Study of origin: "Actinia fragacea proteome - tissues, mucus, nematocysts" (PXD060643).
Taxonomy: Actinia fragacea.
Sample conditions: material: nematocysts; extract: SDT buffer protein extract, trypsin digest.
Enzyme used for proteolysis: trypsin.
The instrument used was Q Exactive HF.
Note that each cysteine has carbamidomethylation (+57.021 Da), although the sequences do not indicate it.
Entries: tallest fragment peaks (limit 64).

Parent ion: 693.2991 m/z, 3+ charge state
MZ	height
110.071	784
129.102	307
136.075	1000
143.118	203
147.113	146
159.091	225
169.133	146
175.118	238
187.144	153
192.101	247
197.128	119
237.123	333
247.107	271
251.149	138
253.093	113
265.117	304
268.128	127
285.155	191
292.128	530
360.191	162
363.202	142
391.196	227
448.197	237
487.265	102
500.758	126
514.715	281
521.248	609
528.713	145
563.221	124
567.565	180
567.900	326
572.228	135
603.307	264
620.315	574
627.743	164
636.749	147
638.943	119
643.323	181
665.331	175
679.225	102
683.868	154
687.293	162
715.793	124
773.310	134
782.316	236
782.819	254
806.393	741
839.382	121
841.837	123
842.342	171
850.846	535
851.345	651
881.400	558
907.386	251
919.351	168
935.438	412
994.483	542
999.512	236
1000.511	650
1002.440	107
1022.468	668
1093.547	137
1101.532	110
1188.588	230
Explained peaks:
m/z 175.118: y(1) +R
m/z 521.248: y(4) +SCV
m/z 620.315: y(5) +V
m/z 806.393: y(6) +W
m/z 935.438: y(7) +E
m/z 1022.468: y(8) +S
m/z 782.316: y(12)++
m/z 850.846: y(13)++ +H
m/z 567.565: y(13)+++
m/z 907.386: y(14)++ +I
m/z 638.943: y(15)+++ +T
m/z 265.117: b(2) +YT
m/z 919.351: b(7)
m/z 528.713: b(8)++ +H
m/z 572.228: b(9)++ +S
m/z 636.749: b(10)++ +E
m/z 715.793: y(11)-H2O++
m/z 773.310: y(12)-H2O++
m/z 841.837: y(13)-H2O++
m/z 247.107: b(2)-H2O
m/z 360.191: b(3)-H2O
m/z 563.221: b(9)-H2O++
m/z 627.743: b(10)-H2O++
m/z 237.123: a(2)
m/z 687.293: precursor-H2O+++
m/z 251.149: internal IH
m/z 253.093: internal HD
m/z 110.071: immonium H
m/z 136.075: immonium Y
m/z 159.091: immonium W
m/z 567.900: y(13)+++ 13C
m/z 782.819: y(12)++ 13C
m/z 842.342: y(13)-H2O++ 13C
m/z 851.345: y(13)++ 13C
Candidates:
1. YTIHDECHSEWVSCVR 99%
Molecular formula: C88H128N26O29S2
Monoisotopic mass: 2076.8782 Da
Matched intensity: 61%
Bond coverage: 11 of 15